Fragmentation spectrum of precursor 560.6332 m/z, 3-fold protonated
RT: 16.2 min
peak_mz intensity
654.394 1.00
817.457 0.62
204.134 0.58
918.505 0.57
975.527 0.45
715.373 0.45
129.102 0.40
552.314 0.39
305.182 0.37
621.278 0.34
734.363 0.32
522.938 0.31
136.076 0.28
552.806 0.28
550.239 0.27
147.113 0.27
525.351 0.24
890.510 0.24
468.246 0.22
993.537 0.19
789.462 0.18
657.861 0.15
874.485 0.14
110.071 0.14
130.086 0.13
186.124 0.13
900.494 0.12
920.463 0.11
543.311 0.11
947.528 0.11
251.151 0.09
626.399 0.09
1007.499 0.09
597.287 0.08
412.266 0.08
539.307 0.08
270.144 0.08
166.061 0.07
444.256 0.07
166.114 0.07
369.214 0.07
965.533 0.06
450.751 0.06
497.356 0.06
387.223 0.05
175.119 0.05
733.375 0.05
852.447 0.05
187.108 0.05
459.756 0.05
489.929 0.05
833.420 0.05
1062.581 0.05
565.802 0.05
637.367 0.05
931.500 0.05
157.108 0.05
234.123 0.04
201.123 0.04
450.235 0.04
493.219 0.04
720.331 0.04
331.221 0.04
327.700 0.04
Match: IHDALTAQGVEVDRR
How sure: 0.80
Also possible: something unlisted (0.20)
Precursor neutral mass: 1678.878 Da
Explained peaks:
y(1): 175.119
y(2): 331.221
y(2)²⁺: 166.114
y(10)²⁺: 565.802
y(12)²⁺: 657.861
y(13)²⁺: 715.373
y(14)³⁺: 522.938
b(2): 251.151
y(1)-H2O: 157.108
b(8)-NH3: 833.420
Imm-H: 110.071

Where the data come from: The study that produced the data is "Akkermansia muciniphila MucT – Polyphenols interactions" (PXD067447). The sample was sourced from Akkermansia muciniphila ATCC BAA-835. Recorded for this sample: strain: MucT (ATCC BAA-835); material: cells; medium: basal medium; treatment: vehicle control; time: 12 h. Protease used: trypsin. How were the spectra acquired? On Orbitrap Exploris 480, using HCD.